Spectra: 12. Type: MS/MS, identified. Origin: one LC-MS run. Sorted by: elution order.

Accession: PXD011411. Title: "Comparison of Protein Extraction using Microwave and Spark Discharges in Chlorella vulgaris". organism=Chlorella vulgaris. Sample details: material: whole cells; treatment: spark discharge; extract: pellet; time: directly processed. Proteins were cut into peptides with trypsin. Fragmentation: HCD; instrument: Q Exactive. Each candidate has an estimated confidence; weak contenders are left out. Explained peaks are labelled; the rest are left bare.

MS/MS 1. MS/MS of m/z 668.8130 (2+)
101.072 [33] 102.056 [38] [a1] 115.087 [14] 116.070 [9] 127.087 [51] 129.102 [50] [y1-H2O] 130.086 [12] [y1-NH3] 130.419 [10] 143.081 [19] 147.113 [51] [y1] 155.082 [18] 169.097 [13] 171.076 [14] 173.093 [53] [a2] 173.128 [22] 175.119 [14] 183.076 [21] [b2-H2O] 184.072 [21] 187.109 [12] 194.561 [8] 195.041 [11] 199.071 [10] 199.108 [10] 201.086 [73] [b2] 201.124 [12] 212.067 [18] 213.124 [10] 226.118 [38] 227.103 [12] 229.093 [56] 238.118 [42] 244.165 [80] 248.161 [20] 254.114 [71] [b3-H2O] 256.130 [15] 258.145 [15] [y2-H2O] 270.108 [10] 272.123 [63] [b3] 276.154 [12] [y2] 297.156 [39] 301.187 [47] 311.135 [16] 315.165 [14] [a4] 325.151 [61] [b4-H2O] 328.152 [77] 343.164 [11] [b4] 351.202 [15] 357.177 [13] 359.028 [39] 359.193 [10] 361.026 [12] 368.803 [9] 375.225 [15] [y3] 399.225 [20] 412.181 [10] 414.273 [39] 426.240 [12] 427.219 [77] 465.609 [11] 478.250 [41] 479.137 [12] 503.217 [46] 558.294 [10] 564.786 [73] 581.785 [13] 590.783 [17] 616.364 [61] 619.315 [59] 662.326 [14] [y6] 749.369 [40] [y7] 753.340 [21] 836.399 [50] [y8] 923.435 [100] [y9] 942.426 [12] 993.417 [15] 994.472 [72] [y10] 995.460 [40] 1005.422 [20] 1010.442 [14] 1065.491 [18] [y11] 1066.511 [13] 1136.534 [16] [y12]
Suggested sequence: EAAAASSSSAEVEK
ID confidence: 99%
Formula: C53H89N15O25 | Intensity explained: 36% | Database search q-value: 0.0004 | Precursor neutral mass: 1335.611 Da

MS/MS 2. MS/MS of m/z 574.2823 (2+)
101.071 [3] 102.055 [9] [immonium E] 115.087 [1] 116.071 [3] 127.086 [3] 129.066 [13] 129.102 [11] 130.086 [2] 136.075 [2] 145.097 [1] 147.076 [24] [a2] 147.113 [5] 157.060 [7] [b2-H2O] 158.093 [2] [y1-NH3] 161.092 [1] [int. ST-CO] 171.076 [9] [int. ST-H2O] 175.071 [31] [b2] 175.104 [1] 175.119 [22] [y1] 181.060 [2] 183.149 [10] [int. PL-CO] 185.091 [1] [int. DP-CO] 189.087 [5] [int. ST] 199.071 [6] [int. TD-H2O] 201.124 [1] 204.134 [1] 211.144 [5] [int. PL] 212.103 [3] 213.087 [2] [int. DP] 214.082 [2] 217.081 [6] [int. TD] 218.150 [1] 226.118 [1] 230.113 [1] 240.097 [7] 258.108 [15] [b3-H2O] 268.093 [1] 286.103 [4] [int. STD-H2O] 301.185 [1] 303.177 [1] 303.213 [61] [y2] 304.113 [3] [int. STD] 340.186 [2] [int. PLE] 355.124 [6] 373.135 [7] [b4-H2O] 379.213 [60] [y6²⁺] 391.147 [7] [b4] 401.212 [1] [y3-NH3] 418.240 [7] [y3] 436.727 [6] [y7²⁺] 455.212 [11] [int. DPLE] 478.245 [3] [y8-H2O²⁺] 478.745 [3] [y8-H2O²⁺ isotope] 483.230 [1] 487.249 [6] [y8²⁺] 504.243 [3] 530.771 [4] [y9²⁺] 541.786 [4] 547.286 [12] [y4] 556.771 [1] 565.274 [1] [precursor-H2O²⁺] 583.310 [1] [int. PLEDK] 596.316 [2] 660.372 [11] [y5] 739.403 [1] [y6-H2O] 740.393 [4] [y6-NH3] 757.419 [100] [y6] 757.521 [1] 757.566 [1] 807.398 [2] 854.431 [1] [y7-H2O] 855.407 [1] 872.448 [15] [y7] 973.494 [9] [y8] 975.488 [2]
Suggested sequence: SSTDPLEDKR
ID confidence: 99%
Formula: C46H78N14O20 | Intensity explained: 84% | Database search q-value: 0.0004 | Precursor neutral mass: 1146.550 Da

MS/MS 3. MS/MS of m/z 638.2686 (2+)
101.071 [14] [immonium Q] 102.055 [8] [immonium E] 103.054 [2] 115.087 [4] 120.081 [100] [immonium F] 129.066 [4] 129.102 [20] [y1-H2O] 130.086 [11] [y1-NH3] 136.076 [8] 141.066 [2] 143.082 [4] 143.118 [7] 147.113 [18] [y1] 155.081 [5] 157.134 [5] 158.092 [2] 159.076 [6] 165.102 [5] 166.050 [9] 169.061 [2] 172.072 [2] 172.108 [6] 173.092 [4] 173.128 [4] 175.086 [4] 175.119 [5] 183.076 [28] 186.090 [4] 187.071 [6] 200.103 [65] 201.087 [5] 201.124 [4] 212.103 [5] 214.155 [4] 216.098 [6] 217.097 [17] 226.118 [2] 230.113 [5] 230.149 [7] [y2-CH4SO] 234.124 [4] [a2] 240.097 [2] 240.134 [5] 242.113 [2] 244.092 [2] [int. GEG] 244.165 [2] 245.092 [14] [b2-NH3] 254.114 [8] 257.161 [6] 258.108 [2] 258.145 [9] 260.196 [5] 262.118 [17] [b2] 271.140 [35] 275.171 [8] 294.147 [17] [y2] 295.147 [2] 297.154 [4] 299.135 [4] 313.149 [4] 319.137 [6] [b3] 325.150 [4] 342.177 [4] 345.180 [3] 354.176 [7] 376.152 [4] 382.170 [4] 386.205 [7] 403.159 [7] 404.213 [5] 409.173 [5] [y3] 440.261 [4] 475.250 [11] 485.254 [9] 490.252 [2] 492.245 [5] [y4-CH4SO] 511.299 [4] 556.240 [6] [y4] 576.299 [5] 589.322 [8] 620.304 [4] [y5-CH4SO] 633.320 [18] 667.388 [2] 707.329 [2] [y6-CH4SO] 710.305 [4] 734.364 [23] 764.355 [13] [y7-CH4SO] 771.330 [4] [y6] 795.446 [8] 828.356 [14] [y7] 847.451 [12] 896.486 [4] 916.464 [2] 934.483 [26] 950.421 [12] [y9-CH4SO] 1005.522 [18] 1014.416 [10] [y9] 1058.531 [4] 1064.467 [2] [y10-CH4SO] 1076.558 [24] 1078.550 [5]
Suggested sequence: FNGEGSQFDM[+15.9949]K
ID confidence: 99%
Formula: C54H78N14O20S | Intensity explained: 35% | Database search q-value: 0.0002 | Precursor neutral mass: 1274.523 Da
Likely interfering peptide: AQAASLTGTAEQK/2 at m/z 638.33, with b2 200.103, b3 271.140, y2 275.171, b4 342.177, y3 404.213, y4 475.250, y5 576.299, y6 633.320, y7 734.364, y8 847.451, y9 934.483, y10 1005.522, y11 1076.558

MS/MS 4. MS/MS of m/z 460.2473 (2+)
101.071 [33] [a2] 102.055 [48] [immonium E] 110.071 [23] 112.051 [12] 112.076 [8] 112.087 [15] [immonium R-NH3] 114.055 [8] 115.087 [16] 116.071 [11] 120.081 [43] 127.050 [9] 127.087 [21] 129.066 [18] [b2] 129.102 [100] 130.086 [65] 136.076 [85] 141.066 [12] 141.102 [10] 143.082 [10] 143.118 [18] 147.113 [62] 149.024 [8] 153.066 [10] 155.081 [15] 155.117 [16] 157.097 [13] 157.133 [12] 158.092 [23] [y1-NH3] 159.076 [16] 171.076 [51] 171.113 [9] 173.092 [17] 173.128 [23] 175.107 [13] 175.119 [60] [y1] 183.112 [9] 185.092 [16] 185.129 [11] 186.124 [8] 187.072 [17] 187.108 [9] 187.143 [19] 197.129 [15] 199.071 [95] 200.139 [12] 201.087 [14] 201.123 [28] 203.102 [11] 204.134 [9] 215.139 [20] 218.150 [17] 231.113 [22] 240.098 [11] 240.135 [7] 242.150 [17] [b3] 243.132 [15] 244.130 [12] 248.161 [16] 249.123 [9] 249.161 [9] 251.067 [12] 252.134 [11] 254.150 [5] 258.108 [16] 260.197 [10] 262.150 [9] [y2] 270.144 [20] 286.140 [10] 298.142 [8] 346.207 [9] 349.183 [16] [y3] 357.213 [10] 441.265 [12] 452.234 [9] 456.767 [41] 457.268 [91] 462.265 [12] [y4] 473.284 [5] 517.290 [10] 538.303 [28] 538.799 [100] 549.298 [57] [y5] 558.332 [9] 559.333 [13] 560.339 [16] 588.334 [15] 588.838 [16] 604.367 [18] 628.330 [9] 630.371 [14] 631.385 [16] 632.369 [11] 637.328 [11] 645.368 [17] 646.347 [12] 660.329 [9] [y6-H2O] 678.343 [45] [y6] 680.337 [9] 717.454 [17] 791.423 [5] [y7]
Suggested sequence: GALESLSSR
ID confidence: 90%
Formula: C37H66N12O15 | Intensity explained: 17% | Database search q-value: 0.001 | Precursor neutral mass: 918.480 Da

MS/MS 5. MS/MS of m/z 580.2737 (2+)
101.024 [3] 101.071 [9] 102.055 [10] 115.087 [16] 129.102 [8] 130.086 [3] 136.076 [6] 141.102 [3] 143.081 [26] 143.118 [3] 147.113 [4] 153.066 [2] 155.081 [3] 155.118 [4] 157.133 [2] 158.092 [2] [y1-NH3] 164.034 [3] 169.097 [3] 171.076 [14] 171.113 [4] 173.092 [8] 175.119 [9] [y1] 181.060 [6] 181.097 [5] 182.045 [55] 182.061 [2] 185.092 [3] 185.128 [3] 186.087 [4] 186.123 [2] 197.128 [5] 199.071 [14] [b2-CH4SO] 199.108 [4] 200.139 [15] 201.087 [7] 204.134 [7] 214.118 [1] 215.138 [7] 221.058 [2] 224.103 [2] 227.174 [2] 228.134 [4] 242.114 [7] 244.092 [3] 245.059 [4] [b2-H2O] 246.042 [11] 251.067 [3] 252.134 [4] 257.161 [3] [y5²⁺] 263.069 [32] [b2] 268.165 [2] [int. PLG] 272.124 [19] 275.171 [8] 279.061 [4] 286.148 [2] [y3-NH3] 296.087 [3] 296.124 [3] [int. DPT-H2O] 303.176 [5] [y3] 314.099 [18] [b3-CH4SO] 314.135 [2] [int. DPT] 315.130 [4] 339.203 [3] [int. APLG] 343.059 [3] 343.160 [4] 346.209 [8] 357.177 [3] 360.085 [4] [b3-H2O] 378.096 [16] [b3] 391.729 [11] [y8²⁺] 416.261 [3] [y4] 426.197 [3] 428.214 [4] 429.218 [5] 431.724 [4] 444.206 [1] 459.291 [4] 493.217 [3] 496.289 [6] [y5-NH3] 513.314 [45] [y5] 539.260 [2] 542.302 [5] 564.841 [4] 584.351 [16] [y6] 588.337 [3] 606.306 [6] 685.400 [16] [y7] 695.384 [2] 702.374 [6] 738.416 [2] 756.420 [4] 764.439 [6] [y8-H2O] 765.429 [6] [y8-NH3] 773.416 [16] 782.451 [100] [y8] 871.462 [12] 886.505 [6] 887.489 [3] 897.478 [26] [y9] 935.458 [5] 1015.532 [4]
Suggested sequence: DM[+15.9949]DPTAPLGAR
ID confidence: 99%
Formula: C47H78N14O18S | Intensity explained: 44% | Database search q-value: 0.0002 | Precursor neutral mass: 1158.533 Da

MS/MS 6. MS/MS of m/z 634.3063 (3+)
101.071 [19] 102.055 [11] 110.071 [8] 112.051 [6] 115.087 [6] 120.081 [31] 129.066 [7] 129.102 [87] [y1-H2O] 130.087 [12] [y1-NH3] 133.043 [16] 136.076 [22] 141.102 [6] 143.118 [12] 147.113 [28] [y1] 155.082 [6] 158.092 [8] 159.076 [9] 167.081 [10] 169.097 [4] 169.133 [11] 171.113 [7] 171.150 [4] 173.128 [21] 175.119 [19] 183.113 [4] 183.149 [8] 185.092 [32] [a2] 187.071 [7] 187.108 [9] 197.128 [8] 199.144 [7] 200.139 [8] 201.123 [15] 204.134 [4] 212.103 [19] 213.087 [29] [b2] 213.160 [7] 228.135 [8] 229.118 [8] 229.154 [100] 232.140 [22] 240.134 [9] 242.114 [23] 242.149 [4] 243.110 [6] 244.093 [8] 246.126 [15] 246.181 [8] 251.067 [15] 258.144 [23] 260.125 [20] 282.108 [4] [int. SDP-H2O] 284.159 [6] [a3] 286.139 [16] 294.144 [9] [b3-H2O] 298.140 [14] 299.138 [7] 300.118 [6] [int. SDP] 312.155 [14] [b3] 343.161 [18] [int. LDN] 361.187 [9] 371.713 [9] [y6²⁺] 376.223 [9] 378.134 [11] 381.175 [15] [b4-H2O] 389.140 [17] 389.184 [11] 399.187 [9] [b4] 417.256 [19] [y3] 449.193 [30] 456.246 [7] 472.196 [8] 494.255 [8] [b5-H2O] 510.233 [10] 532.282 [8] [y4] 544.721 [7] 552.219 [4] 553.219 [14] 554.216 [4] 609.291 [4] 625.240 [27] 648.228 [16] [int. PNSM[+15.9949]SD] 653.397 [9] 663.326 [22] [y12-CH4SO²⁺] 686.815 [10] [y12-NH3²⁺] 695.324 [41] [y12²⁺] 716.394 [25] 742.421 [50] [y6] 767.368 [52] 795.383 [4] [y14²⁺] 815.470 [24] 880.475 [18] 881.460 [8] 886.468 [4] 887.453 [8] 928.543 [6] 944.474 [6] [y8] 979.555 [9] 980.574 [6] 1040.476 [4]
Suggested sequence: DPVSLPNSM[+15.9949]SDPLDNRK
ID confidence: 99%
Formula: C78H129N23O30S | Intensity explained: 32% | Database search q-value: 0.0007 | Precursor neutral mass: 1899.897 Da

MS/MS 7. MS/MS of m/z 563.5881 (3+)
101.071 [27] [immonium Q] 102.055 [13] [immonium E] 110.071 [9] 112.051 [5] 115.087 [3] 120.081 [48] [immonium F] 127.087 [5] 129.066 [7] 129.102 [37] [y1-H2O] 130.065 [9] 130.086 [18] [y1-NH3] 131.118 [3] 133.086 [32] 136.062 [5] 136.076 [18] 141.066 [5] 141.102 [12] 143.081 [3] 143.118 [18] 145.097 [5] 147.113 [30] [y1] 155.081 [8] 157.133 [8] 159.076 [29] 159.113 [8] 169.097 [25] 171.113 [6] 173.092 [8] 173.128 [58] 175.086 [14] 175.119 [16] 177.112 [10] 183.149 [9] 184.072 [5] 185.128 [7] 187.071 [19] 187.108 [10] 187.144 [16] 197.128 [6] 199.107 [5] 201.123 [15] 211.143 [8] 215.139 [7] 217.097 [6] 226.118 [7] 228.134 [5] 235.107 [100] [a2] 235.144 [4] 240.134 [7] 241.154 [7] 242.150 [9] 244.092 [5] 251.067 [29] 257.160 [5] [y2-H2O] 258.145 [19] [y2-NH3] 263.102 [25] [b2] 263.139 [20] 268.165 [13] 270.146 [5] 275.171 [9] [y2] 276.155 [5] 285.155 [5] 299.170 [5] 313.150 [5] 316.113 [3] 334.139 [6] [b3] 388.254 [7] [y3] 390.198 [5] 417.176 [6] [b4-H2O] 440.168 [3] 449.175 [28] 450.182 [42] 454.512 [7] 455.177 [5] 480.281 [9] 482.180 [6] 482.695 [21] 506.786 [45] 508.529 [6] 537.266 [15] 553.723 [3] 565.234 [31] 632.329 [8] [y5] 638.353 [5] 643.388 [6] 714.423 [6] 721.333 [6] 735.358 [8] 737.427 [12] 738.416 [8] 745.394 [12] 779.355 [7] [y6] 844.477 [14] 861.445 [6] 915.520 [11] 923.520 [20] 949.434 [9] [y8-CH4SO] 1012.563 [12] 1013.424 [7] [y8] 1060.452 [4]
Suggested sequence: DFATLQSM[+15.9949]M[+15.9949]DEIQK
ID confidence: 99%
Formula: C70H113N17O27S2 | Intensity explained: 29% | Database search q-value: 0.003 | Precursor neutral mass: 1687.742 Da

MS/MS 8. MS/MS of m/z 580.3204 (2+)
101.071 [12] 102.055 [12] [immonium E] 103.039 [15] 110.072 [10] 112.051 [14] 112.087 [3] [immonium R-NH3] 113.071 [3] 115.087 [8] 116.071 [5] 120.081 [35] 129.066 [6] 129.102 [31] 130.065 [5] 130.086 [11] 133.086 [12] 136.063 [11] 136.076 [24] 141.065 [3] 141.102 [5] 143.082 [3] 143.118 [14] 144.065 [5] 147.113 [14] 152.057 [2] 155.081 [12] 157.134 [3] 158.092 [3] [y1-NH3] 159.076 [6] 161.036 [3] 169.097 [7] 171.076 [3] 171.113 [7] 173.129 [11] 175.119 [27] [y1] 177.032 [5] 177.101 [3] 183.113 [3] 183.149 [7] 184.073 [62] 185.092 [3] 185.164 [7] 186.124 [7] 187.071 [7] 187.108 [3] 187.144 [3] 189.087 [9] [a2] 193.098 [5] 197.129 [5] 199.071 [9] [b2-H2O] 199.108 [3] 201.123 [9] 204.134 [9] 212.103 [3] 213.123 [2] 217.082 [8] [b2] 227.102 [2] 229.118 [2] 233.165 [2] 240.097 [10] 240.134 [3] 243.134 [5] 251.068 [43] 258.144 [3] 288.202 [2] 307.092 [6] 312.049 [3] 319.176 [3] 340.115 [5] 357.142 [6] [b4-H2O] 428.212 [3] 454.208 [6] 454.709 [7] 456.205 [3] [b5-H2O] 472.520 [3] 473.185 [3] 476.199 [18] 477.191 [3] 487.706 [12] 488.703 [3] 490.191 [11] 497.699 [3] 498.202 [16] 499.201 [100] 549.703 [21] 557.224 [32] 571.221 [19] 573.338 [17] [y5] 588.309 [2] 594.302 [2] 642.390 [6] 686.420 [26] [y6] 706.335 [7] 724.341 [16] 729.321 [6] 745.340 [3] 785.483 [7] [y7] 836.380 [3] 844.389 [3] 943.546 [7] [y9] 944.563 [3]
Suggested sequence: DTGTVLGVIER
ID confidence: 90%
Formula: C49H86N14O18 | Intensity explained: 14% | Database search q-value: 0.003 | Precursor neutral mass: 1158.626 Da

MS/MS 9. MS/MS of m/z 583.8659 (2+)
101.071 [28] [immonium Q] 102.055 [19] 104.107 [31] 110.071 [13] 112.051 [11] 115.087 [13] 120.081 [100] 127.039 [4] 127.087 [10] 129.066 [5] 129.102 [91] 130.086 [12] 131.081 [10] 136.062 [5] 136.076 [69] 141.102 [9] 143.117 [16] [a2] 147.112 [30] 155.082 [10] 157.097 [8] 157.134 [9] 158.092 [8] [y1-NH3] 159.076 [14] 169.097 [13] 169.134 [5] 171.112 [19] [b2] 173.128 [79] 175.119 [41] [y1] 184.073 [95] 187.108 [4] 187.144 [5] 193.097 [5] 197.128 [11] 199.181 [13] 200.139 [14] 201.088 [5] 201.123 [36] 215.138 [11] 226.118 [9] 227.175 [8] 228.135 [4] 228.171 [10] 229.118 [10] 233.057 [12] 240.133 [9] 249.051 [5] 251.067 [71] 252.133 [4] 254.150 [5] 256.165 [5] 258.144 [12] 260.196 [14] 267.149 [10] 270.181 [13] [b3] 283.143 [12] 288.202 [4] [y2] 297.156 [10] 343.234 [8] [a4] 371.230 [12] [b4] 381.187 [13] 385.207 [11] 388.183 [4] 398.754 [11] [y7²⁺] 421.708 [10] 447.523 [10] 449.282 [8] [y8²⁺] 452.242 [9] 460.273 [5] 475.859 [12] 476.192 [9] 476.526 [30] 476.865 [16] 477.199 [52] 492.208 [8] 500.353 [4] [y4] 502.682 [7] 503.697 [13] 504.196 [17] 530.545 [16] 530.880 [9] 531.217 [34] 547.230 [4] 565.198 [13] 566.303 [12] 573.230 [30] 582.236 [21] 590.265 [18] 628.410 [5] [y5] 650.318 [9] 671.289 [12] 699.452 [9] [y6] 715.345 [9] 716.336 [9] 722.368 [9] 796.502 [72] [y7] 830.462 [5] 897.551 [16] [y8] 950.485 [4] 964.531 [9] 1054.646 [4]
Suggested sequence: LGVTPAQVLLR
ID confidence: 90%
Formula: C53H95N15O14 | Intensity explained: 16% | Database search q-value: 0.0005 | Precursor neutral mass: 1165.717 Da

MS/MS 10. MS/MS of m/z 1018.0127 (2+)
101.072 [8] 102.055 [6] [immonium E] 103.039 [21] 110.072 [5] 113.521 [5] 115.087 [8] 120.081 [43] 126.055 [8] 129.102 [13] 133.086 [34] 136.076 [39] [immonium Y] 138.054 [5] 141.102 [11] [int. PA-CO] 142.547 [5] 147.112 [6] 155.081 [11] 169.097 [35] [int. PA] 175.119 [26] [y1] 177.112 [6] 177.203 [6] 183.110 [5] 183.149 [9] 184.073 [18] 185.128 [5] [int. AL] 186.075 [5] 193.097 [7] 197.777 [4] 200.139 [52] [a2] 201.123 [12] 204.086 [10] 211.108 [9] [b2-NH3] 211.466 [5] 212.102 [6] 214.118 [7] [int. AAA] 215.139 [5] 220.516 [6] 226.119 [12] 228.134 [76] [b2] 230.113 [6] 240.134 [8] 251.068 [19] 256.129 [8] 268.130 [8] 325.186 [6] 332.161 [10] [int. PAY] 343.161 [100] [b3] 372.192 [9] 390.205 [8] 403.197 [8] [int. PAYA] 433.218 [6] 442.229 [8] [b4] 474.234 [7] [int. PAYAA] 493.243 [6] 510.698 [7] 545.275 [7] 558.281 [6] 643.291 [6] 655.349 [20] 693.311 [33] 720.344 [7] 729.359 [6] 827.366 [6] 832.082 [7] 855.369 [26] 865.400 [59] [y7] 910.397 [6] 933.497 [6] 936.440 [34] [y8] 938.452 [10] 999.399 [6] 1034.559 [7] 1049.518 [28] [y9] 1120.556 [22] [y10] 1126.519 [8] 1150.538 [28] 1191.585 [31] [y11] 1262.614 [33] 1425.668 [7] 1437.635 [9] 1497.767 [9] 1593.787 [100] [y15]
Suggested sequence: NIDVPAYAAALAPYAETER
ID confidence: 99%
Formula: C91H139N23O30 | Intensity explained: 52% | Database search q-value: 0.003 | Precursor neutral mass: 2034.011 Da

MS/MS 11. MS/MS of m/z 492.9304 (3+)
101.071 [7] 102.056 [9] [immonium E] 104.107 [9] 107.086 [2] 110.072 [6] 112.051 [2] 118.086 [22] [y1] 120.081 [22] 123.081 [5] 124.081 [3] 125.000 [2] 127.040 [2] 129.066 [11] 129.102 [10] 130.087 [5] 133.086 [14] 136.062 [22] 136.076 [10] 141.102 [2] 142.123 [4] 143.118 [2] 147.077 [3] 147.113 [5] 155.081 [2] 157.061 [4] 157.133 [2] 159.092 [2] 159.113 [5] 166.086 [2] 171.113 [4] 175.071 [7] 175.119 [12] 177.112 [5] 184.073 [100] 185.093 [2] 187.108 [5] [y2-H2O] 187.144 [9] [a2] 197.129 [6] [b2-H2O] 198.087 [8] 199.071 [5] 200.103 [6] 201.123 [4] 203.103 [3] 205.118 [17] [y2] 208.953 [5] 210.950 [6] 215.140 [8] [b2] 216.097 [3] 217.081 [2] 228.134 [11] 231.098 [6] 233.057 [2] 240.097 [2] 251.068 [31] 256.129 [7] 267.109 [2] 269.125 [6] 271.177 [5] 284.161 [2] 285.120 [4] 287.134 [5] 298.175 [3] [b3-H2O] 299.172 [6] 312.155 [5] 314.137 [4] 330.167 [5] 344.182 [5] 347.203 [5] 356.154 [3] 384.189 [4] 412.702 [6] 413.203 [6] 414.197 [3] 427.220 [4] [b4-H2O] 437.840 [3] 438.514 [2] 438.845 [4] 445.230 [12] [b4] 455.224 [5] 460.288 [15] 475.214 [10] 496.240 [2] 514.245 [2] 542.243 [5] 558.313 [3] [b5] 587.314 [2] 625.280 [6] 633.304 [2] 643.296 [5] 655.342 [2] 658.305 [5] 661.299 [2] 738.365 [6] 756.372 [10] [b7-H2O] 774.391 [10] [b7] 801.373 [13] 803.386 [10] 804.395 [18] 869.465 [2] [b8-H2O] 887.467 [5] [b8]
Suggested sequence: ITTELSEIVAGASSV
ID confidence: 99%
Formula: C63H109N15O25 | Intensity explained: 17% | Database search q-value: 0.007 | Precursor neutral mass: 1475.769 Da

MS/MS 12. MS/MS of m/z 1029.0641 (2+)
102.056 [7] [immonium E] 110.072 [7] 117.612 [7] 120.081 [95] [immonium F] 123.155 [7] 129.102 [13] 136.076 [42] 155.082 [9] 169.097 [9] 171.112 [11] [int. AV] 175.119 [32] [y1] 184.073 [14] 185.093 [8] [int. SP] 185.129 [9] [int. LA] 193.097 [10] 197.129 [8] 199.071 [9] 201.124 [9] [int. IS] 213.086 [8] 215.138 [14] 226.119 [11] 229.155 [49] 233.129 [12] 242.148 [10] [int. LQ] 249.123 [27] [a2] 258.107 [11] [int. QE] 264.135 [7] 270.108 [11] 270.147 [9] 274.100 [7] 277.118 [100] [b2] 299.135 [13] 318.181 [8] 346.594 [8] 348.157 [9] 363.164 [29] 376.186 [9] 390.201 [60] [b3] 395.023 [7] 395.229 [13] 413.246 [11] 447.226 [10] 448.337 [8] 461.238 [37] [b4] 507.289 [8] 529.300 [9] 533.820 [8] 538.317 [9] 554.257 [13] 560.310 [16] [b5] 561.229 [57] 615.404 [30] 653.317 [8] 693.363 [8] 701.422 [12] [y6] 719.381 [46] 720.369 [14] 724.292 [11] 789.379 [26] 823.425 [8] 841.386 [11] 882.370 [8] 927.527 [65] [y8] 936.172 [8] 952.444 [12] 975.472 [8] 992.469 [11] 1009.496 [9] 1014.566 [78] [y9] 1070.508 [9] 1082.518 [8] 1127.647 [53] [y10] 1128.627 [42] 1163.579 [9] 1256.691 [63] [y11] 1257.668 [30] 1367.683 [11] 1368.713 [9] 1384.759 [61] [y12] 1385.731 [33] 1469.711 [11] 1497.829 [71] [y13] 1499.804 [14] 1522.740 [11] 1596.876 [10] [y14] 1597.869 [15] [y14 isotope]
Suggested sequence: FELAVLQEISPEVLNSIR
ID confidence: 99%
Formula: C93H153N23O29 | Intensity explained: 49% | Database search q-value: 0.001 | Precursor neutral mass: 2056.114 Da